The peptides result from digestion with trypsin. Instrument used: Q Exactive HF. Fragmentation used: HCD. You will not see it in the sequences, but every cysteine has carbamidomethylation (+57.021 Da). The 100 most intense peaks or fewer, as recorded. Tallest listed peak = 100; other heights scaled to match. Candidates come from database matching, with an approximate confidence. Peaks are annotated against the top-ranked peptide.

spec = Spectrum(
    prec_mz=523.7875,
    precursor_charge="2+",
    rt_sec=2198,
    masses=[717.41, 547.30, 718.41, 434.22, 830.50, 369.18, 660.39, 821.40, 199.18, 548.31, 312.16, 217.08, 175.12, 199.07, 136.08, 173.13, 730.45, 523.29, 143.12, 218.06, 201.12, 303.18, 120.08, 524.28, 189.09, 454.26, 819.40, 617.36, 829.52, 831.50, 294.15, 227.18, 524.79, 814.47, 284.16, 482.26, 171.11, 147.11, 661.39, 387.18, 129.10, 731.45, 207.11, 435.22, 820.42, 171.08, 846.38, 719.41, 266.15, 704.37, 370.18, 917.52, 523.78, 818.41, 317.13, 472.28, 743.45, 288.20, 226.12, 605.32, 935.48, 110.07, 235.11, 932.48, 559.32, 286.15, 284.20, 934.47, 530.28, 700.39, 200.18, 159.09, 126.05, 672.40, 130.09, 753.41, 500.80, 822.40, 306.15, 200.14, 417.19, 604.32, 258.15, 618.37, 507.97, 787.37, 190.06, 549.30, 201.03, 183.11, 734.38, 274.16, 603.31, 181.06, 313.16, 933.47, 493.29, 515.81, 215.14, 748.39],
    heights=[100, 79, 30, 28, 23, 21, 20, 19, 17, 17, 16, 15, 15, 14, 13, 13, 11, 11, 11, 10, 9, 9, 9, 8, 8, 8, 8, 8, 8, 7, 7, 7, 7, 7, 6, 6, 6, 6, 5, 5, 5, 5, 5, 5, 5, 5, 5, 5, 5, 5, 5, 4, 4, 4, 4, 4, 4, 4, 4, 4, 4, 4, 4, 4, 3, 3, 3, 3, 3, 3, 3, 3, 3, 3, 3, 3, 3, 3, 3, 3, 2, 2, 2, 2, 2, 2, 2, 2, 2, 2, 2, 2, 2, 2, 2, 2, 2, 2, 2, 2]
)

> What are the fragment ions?
y1 175.12
y2 303.18
y3 434.22
y4 547.30
y4^2 274.16
y5 660.39
y6 717.41
y7 830.50
y8 917.52
b2 217.08
b4 387.18
y2-17 286.15
y3-17 417.19
y4-17 530.28
b2-18 199.07
b3-18 312.16
b4-18 369.18
b5-18 482.26
a2 189.09
internal IG-28 143.12
internal IG 171.11
internal SI-28 173.13
internal SI-18 183.11
internal IL-28 199.18
internal SI 201.12
internal IL 227.18
internal SIG 258.15
internal IGI 284.20
internal IL-28 isotope 200.18
b3-18 isotope 313.16
b4-18 isotope 370.18
y3 isotope 435.22
y4 isotope 548.31
y4 2nd isotope 549.30
y5 isotope 661.39
y6 isotope 718.41
y6 2nd isotope 719.41
y7 isotope 831.50

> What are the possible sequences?
ESIGILMQR (confident, 99%)